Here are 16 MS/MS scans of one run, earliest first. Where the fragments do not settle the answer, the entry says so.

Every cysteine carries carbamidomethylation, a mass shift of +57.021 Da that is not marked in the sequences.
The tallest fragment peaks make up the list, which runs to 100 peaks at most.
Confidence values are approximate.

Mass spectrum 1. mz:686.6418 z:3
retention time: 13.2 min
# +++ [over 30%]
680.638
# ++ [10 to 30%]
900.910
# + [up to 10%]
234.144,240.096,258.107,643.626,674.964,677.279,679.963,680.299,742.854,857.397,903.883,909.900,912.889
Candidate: EQSNDSLRVNHNDGEESK
Chance of being right: 60%
Measured neutral mass: 2056.904 Da
Ions assigned: y2 at 234.144 | y13^2+ at 742.854 | y15^2+ at 857.397 | y16^2+ at 900.910 | y17^3+ at 643.626 | b2 at 258.107 | b16^2+ at 912.889 | b2-H2O at 240.096 | b16-H2O^2+ at 903.883 | precursor-H2O^3+ at 680.638

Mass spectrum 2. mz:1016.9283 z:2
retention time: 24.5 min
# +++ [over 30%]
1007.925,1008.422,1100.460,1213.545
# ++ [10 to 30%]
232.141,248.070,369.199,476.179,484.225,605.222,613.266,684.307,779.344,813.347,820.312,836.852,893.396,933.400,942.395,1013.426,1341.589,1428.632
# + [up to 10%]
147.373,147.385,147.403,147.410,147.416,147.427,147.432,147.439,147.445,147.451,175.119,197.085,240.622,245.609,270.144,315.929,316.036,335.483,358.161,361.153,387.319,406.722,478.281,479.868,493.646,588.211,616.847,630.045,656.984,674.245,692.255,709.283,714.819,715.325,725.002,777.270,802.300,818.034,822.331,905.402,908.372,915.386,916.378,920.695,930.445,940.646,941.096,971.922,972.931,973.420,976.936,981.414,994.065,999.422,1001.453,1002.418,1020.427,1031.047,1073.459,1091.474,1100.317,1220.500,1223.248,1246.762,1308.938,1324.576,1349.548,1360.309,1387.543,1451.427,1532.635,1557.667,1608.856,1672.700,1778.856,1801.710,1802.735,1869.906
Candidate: SCIDESQISAEEAEDHGR
Chance of being right: 99%
Measured neutral mass: 2031.842 Da
Ions assigned: y1 at 175.119 | y2 at 232.141 | y3 at 369.199 | y4 at 484.225 | y5 at 613.266 | y6 at 684.307 | y7 at 813.347 | y8 at 942.395 | y9 at 1013.426 | y10 at 1100.460 | y11 at 1213.545 | y12 at 1341.589 | y13 at 1428.632 | y13^2+ at 714.819 | y14 at 1557.667 | y14^2+ at 779.344 | y15 at 1672.700 | y15^2+ at 836.852 | y16^2+ at 893.396 | y17^2+ at 973.420 | b2 at 248.070 | b3 at 361.153 | b4 at 476.179 | b5 at 605.222 | b6 at 692.255 | b7 at 820.312 | b8 at 933.400 | b9 at 1020.427 | b10 at 1091.474 | b11 at 1220.500 | b12 at 1349.548 | b16 at 1801.710 | y12-NH3 at 1324.576 | b6-H2O at 674.245 | b7-H2O at 802.300 | b8-H2O at 915.386 | b8-NH3 at 916.378 | b9-H2O at 1002.418 | b10-H2O at 1073.459 | a8 at 905.402 | precursor-H2O^2+ at 1007.925 | precursor-NH3^2+ at 1008.422 | int IDE at 358.161 | y13^2+ M+1 at 715.325

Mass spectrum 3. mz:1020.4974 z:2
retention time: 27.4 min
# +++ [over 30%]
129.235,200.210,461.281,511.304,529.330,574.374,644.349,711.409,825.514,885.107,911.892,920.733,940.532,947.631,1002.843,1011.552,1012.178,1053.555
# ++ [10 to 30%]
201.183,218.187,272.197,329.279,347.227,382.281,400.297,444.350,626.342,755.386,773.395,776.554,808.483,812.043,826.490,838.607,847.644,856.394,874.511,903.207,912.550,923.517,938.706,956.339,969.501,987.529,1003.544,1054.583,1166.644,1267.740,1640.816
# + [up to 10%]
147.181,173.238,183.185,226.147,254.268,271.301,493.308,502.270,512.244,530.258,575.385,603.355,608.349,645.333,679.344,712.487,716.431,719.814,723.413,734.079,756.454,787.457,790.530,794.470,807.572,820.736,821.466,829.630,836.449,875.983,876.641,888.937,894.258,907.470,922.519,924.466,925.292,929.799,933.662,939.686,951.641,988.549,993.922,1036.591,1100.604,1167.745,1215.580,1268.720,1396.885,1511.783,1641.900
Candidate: EAAKEDETLLDNHLNEAK
Chance of being right: 60%
Measured neutral mass: 2038.980 Da
Ions assigned: b11 at 1215.580 | b5-NH3 at 512.244

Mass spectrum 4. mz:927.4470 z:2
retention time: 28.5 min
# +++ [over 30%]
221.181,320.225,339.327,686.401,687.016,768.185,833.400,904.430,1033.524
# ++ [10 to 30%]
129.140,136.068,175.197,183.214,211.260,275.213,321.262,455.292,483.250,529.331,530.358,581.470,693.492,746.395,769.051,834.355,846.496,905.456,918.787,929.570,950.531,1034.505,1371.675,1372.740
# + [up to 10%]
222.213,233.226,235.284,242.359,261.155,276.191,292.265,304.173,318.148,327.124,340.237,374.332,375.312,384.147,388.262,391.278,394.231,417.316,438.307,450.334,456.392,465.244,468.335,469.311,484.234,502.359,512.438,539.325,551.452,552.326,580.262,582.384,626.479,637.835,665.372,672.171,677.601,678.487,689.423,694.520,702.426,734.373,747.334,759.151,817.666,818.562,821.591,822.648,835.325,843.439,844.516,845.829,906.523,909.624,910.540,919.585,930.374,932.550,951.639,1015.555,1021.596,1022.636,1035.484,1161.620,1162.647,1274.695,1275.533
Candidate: YGVYPLKEASGCPGAER
Chance of being right: 60%
Measured neutral mass: 1852.879 Da
Ions assigned: y13 at 1371.675

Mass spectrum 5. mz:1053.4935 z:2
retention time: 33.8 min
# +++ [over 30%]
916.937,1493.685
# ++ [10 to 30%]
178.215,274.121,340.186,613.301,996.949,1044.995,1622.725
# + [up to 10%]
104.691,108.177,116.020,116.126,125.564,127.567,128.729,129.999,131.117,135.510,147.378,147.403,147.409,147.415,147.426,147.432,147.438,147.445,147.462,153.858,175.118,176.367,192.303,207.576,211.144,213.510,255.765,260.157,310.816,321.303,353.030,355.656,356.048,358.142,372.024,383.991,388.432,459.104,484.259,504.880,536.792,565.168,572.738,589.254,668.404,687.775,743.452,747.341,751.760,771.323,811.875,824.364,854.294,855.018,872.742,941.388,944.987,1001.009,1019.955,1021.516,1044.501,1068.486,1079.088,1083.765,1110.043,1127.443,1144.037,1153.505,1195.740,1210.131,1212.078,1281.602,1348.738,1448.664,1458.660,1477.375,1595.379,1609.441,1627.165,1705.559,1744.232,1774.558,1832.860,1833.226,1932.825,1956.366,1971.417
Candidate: LCPIEPDKSELENSGFDR
Chance of being right: 90%
Measured neutral mass: 2104.972 Da
Ions assigned: y1 at 175.118 | y10 at 1153.505 | y11 at 1281.602 | y13 at 1493.685 | y13^2+ at 747.341 | y14 at 1622.725 | y14^2+ at 811.875 | y16 at 1832.860 | y16^2+ at 916.937 | y17^2+ at 996.949 | b2 at 274.121 | b4 at 484.259 | b5 at 613.301 | int PI at 211.144 | int PIE at 340.186

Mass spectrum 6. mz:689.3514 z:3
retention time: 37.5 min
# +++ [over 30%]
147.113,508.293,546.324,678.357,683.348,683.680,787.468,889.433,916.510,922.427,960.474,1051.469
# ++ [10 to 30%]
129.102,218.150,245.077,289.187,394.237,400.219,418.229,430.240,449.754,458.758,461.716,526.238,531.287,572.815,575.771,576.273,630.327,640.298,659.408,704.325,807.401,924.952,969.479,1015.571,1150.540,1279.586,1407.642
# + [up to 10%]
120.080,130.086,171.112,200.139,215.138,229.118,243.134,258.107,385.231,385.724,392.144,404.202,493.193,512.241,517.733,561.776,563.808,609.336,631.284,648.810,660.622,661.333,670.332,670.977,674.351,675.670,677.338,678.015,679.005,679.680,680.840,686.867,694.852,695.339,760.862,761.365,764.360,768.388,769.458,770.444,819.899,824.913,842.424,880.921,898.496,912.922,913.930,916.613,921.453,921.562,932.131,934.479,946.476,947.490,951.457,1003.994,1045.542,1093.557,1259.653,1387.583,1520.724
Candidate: RSSVTFEDEVEQIKEAAK
Chance of being right: 99%
Measured neutral mass: 2065.032 Da
Ions assigned: y1 at 147.113 | y2 at 218.150 | y3 at 289.187 | y4 at 418.229 | y5 at 546.324 | y6 at 659.408 | y7 at 787.468 | y7^2+ at 394.237 | y8 at 916.510 | y8^2+ at 458.758 | y9 at 1015.571 | y9^2+ at 508.293 | y10^2+ at 572.815 | y11 at 1259.653 | y11^2+ at 630.327 | y12^2+ at 694.852 | y13^2+ at 768.388 | b4 at 430.240 | b5 at 531.287 | b6 at 678.357 | b7 at 807.401 | b7^2+ at 404.202 | b8 at 922.427 | b8^2+ at 461.716 | b9 at 1051.469 | b9^2+ at 526.238 | b10 at 1150.540 | b10^2+ at 575.771 | b11 at 1279.586 | b11^2+ at 640.298 | b12 at 1407.642 | b12^2+ at 704.325 | b13 at 1520.724 | b13^2+ at 760.862 | b14^2+ at 824.913 | b15^2+ at 889.433 | b16^2+ at 924.952 | b17^2+ at 960.474 | y1-H2O at 129.102 | y1-NH3 at 130.086 | y2-H2O at 200.139 | y4-H2O at 400.219 | y7-H2O at 769.458 | y7-NH3 at 770.444 | y7-H2O^2+ at 385.231 | y7-NH3^2+ at 385.724 | y8-H2O at 898.496 | y8-H2O^2+ at 449.754 | y10-H2O^2+ at 563.808 | y17-H2O^2+ at 946.476 | b6-NH3 at 661.333 | b11-H2O^2+ at 631.284 | b15-NH3^2+ at 880.921 | b17-H2O^2+ at 951.457 | precursor-H2O^3+ at 683.348 | precursor-NH3^3+ at 683.680 | int EV at 229.118 | int ED at 245.077 | int EQ at 258.107 | int FED at 392.144 | int TFED at 493.193 | F immonium at 120.080 | b10^2+ M+1 at 576.273 | b13^2+ M+1 at 761.365

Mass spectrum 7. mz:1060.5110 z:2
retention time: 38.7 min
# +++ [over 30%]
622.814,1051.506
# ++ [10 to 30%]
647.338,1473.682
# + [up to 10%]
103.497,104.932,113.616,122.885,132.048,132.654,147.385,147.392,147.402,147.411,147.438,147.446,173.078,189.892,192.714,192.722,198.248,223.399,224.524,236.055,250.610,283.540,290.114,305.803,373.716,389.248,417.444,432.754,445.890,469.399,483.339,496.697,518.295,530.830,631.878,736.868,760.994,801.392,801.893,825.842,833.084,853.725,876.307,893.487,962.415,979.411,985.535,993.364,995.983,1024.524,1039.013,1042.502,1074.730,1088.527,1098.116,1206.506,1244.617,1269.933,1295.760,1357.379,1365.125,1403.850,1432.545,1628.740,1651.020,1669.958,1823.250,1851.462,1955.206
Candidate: ELFEELDRPAASDEELTR
Chance of being right: 90%
Measured neutral mass: 2119.007 Da
Ions assigned: y3 at 389.248 | y4 at 518.295 | y5 at 647.338 | y10 at 1088.527 | y11 at 1244.617 | y11^2+ at 622.814 | y13^2+ at 736.868 | y14^2+ at 801.392 | y17^2+ at 995.983 | b13 at 1473.682 | precursor-H2O^2+ at 1051.506 | y14^2+ M+1 at 801.893

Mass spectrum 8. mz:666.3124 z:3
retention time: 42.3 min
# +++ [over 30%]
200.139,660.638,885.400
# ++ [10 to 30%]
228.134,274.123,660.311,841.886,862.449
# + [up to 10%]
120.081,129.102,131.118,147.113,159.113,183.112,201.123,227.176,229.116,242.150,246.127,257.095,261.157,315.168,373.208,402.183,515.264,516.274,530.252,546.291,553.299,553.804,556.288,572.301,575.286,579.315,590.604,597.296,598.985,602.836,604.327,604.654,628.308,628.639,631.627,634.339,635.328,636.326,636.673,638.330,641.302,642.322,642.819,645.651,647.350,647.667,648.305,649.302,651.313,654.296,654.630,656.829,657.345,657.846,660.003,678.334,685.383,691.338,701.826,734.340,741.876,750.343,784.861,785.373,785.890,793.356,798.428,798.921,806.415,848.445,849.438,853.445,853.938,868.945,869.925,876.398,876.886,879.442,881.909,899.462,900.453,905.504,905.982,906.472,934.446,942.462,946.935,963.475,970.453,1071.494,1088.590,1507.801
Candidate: NISNTGEKPFKCQECGK
Chance of being right: 90%
Measured neutral mass: 1995.915 Da
Ions assigned: y1 at 147.113 | y10^2+ at 641.302 | y12^2+ at 734.340 | y13^2+ at 784.861 | y14^2+ at 841.886 | y15^2+ at 885.400 | y15^3+ at 590.604 | b2 at 228.134 | b3 at 315.168 | b5 at 530.252 | y1-H2O at 129.102 | y15-H2O^2+ at 876.398 | y15-NH3^2+ at 876.886 | a2 at 200.139 | precursor-H2O^3+ at 660.311 | precursor-NH3^3+ at 660.638 | int IS-H2O at 183.112 | int IS at 201.123 | F immonium at 120.081

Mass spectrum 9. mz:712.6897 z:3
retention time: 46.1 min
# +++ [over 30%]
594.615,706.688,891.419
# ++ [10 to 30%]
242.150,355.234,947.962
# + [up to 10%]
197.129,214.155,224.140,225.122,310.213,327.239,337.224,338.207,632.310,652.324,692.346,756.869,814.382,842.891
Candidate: QLIPGDEFALREDGLFCR
Chance of being right: 90%
Measured neutral mass: 2135.047 Da
Ions assigned: y5 at 652.324 | y11^2+ at 692.346 | y12^2+ at 756.869 | y13^2+ at 814.382 | y14^2+ at 842.891 | y15^2+ at 891.419 | y15^3+ at 594.615 | y16^2+ at 947.962 | y16^3+ at 632.310 | b2 at 242.150 | b3 at 355.234 | b2-H2O at 224.140 | b2-NH3 at 225.122 | b3-H2O at 337.224 | b3-NH3 at 338.207 | a2 at 214.155 | a3 at 327.239 | precursor-H2O^3+ at 706.688

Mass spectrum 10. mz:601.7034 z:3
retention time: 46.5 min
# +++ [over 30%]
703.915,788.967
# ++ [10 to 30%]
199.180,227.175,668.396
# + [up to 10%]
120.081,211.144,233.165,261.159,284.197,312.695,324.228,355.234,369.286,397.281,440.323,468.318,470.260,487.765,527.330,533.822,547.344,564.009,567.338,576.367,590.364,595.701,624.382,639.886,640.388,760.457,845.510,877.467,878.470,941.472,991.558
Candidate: LLGLAGNALSRLPPAALR
Chance of being right: 99%
Measured neutral mass: 1802.088 Da
Ions assigned: y5 at 527.330 | y6 at 624.382 | y6^2+ at 312.695 | y10^2+ at 547.344 | y12^2+ at 639.886 | y13^2+ at 668.396 | y14^2+ at 703.915 | y15^2+ at 760.457 | y16^2+ at 788.967 | y17^2+ at 845.510 | y17^3+ at 564.009 | b2 at 227.175 | b3 at 284.197 | b4 at 397.281 | b5 at 468.318 | b11^2+ at 533.822 | b12^2+ at 590.364 | a2 at 199.180 | a4 at 369.286 | a5 at 440.323 | precursor-H2O^3+ at 595.701 | int LP at 211.144 | int LGLA at 355.234 | y12^2+ M+1 at 640.388

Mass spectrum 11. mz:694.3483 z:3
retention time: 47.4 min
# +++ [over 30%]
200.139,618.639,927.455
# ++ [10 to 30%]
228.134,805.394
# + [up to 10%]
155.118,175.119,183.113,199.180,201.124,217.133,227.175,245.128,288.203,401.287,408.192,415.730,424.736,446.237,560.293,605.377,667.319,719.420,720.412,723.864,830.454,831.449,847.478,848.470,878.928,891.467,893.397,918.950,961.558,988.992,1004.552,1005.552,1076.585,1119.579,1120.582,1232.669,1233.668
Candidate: NIPFYISVLEENEDSRR
Chance of being right: 90%
Measured neutral mass: 2080.023 Da
Ions assigned: y1 at 175.119 | y11^2+ at 667.319 | y12^2+ at 723.864 | y13^2+ at 805.394 | y14^2+ at 878.928 | y15^2+ at 927.455 | y15^3+ at 618.639 | b2 at 228.134 | y15-NH3^2+ at 918.950 | a2 at 200.139 | int IS-H2O at 183.113 | int IS at 201.124 | int PF-CO at 217.133 | int PF at 245.128 | int PFY at 408.192
Looks chimeric with: ILLDHNANIDIQNGFLLR/3 at m/z 693.71, with b2 at 227.175 | y2 at 288.203 | y3 at 401.287 | y5 at 605.377 | y6 at 719.420 | y7 at 847.478 | b8 at 891.467 | b9 at 1004.552 | b10 at 1119.579 | b11 at 1232.669

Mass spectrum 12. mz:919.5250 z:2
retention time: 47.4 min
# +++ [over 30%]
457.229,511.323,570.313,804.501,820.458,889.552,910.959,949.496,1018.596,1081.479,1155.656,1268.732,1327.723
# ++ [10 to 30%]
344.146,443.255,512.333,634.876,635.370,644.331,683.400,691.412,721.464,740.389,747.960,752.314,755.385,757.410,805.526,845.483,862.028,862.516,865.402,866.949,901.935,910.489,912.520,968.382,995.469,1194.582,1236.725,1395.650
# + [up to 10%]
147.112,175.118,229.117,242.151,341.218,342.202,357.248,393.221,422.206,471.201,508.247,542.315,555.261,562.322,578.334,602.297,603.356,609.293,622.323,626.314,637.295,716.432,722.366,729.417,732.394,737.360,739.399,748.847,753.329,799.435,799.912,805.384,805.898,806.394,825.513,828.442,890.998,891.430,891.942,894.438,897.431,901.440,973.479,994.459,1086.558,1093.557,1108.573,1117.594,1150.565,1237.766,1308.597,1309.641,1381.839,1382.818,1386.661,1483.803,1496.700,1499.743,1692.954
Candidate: DDILIIHEPAPLPGPLK
Chance of being right: 99%
Measured neutral mass: 1837.035 Da
Ions assigned: y1 at 147.112 | y3 at 357.248 | y5 at 511.323 | y7 at 721.464 | y9 at 889.552 | y10 at 1018.596 | y11 at 1155.656 | y11^2+ at 578.334 | y12 at 1268.732 | y12^2+ at 634.876 | y13 at 1381.839 | y13^2+ at 691.412 | y14^2+ at 747.960 | y15^2+ at 804.501 | y16^2+ at 862.028 | b3 at 344.146 | b4 at 457.229 | b5 at 570.313 | b6 at 683.400 | b7 at 820.458 | b8 at 949.496 | b10 at 1117.594 | b12 at 1327.723 | b14-H2O^2+ at 732.394 | a5 at 542.315 | int DI at 229.117 | int DIL at 342.202

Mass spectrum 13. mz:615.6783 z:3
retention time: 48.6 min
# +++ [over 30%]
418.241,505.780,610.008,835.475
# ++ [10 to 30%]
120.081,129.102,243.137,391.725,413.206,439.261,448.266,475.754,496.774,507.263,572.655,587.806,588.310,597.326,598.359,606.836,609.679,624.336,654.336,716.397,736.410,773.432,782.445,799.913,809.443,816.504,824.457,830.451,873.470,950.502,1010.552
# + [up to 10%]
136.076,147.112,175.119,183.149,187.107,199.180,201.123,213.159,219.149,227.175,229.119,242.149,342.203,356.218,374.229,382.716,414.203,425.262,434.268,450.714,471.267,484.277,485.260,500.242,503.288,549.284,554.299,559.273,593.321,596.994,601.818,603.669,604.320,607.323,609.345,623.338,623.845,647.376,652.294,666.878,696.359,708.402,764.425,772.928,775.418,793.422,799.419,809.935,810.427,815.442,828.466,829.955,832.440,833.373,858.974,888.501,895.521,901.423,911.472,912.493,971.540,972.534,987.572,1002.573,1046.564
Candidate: VSKPVSPSLDPLAMLYK
Chance of being right: 99%
Measured neutral mass: 1844.013 Da
Ions assigned: y1 at 147.112 | y4 at 554.299 | y7 at 835.475 | y7^2+ at 418.241 | y8 at 950.502 | y8^2+ at 475.754 | y11^2+ at 624.336 | y15^2+ at 829.955 | y16^2+ at 873.470 | b2 at 187.107 | b6 at 598.359 | b8 at 782.445 | b8^2+ at 391.725 | b9 at 895.521 | b9^2+ at 448.266 | b10 at 1010.552 | b10^2+ at 505.780 | y1-H2O at 129.102 | y9-NH3 at 1046.564 | b8-H2O at 764.425 | b8-H2O^2+ at 382.716 | b9-H2O^2+ at 439.261 | b10-H2O^2+ at 496.774 | precursor-H2O^3+ at 609.679 | precursor-NH3^3+ at 610.008 | int SL at 201.123 | int LD at 229.119 | int PSLD at 413.206 | int PSLDPL at 623.338 | Y immonium at 136.076 | y15^2+ M+1 at 830.451

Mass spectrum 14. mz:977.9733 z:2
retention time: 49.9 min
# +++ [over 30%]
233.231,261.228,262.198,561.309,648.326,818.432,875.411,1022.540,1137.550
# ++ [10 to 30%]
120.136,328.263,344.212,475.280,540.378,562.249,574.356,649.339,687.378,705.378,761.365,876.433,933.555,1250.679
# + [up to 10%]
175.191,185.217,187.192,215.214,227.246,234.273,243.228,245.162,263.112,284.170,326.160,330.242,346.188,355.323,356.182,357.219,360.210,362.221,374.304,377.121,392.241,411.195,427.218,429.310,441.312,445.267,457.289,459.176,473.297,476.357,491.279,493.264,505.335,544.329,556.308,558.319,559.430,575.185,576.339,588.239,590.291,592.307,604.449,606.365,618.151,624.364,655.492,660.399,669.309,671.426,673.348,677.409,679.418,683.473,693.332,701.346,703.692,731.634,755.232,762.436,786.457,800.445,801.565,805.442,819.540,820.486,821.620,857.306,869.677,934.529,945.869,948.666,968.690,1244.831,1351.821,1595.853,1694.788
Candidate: FIVDETLDFGGLSPSDSR
Chance of being right: 90%
Measured neutral mass: 1953.932 Da
Ions assigned: y9 at 875.411 | y16 at 1694.788 | b7 at 818.432 | b10 at 1137.550

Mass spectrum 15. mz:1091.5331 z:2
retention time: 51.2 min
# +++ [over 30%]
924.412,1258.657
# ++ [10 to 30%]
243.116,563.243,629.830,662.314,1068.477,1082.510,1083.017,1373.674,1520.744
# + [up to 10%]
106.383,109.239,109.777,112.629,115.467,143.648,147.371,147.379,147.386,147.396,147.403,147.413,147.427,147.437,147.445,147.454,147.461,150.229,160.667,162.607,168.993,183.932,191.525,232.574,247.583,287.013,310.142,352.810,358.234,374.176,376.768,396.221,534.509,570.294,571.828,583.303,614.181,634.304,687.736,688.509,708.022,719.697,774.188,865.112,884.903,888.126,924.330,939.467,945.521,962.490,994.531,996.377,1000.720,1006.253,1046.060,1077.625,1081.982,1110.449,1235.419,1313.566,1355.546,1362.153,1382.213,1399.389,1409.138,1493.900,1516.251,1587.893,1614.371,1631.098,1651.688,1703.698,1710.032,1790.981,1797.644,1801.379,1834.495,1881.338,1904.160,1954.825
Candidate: TGFQEVFDPPHYELFSLR
Chance of being right: 60%
Measured neutral mass: 2181.052 Da
Ions assigned: y10 at 1258.657 | y10^2+ at 629.830 | y11 at 1373.674 | y12 at 1520.744 | b5 at 563.243 | b6 at 662.314 | b8 at 924.412 | precursor-H2O^2+ at 1082.510 | precursor-NH3^2+ at 1083.017

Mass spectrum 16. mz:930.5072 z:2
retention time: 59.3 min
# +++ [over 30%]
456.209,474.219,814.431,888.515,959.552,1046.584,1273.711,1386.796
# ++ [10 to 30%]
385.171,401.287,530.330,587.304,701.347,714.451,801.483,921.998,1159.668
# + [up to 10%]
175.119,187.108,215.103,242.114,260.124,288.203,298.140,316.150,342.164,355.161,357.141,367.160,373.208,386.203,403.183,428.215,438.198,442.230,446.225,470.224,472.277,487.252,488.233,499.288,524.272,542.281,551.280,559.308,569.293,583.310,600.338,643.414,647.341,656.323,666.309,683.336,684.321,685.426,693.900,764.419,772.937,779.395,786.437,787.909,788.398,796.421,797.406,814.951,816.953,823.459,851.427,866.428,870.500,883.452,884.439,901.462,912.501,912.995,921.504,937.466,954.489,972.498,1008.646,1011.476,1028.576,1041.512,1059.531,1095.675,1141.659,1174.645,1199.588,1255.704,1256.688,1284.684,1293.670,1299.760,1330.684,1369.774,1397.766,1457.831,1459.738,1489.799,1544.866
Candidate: DVTSAINLSASSALELLR
Chance of being right: 99%
Measured neutral mass: 1859.000 Da
Ions assigned: y1 at 175.119 | y2 at 288.203 | y3 at 401.287 | y4 at 530.330 | y5 at 643.414 | y6 at 714.451 | y7 at 801.483 | y8 at 888.515 | y9 at 959.552 | y10 at 1046.584 | y11 at 1159.668 | y12 at 1273.711 | y13 at 1386.796 | y13^2+ at 693.900 | y14 at 1457.831 | y15 at 1544.866 | y15^2+ at 772.937 | y16^2+ at 823.459 | b2 at 215.103 | b3 at 316.150 | b4 at 403.183 | b5 at 474.219 | b6 at 587.304 | b7 at 701.347 | b8 at 814.431 | b9 at 901.462 | b10 at 972.498 | b11 at 1059.531 | b14 at 1330.684 | b15 at 1459.738 | y8-H2O at 870.500 | y10-H2O at 1028.576 | y11-H2O at 1141.659 | y12-H2O at 1255.704 | y12-NH3 at 1256.688 | y13-NH3 at 1369.774 | y15-NH3^2+ at 764.419 | y16-NH3^2+ at 814.951 | b3-H2O at 298.140 | b4-H2O at 385.171 | b5-H2O at 456.209 | b6-H2O at 569.293 | b7-H2O at 683.336 | b7-NH3 at 684.321 | b8-H2O at 796.421 | b8-NH3 at 797.406 | b9-H2O at 883.452 | b9-NH3 at 884.439 | b10-H2O at 954.489 | b11-H2O at 1041.512 | b13-H2O at 1199.588 | a2 at 187.108 | a5 at 446.225 | a6 at 559.308 | a8 at 786.437 | precursor-H2O^2+ at 921.504 | precursor-NH3^2+ at 921.998 | int TSA-H2O at 242.114 | int TSA at 260.124 | int TSAI at 373.208 | int SAIN at 386.203
Looks chimeric with: LLFGEGFSPLLPVQTIK/2 at m/z 930.04, with y6 at 685.426 | b8 at 851.427 | y9 at 1008.646 | y10 at 1095.675 | b11 at 1174.645 | y12 at 1299.760

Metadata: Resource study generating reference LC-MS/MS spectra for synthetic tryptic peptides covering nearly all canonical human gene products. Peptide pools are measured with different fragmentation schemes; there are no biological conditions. Sample details: run type: standard. Precursor fragmentation: HCD. These are synthetic peptides, not a digest.